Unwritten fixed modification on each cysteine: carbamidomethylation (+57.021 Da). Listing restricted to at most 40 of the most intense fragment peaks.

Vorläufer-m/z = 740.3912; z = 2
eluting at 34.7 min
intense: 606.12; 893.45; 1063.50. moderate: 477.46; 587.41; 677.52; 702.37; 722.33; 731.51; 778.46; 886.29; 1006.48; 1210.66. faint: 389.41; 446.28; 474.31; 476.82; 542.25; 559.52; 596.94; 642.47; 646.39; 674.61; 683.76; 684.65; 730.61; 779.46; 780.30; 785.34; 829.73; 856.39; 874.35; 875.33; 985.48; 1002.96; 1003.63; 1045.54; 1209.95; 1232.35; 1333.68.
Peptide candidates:
#1 IGVFGLDTAETQTK, 99%
Modifications: none
Elemental formula: C65H106N16O23
Calculated monoisotopic mass: 1478.7617 Da
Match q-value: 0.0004
Taxon: Anaerotignum neopropionicum
Fragment ions: 389.41 = a_4, 446.28 = a_5, 474.31 = b_5, 477.46 = y_4, 559.52 = a_6, 587.41 = b_6, 596.94 = y_11-H2O++, 606.12 = y_11++ or y_5, 646.39 = y_12-H2O++, 677.52 = y_6, 683.76 = y_13++, 702.37 = b_7, 731.51 = precursor-H2O++, 778.46 = y_7, 779.46 = y_7 iso1, 785.34 = b_8-H2O, 856.39 = b_9-H2O, 874.35 = b_9, 875.33 = y_8-H2O, 893.45 = y_8, 985.48 = b_10-H2O, 1003.63 = b_10, 1006.48 = y_9, 1045.54 = y_10-H2O, 1063.50 = y_10, 1210.66 = y_11, 1333.68 = b_13

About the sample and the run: The study's record names Acetobacterium wieringae and Anaerotignum neopropionicum DSM 3847. Sample conditions: strain: Acetobacterium wieringae strain JM + Anaerotignum neopropionicum DSM 3847; material: cell pellet; treatment: carbon monoxide with 20 mM acetate; medium: basal medium with 1 mM formate, 0.1 g/L yeast extract, 20 mM acetate, CO/N2/CO2 (50:30:20) headspace; time: day 15; extract: SDS lysate, in-gel trypsin digest; fraction: gel slice 1. Proteins were proteolysed with trypsin. Recorded with CID fragmentation (instrument: LTQ Orbitrap). Fragment m/z values are accurate only to about 0.5.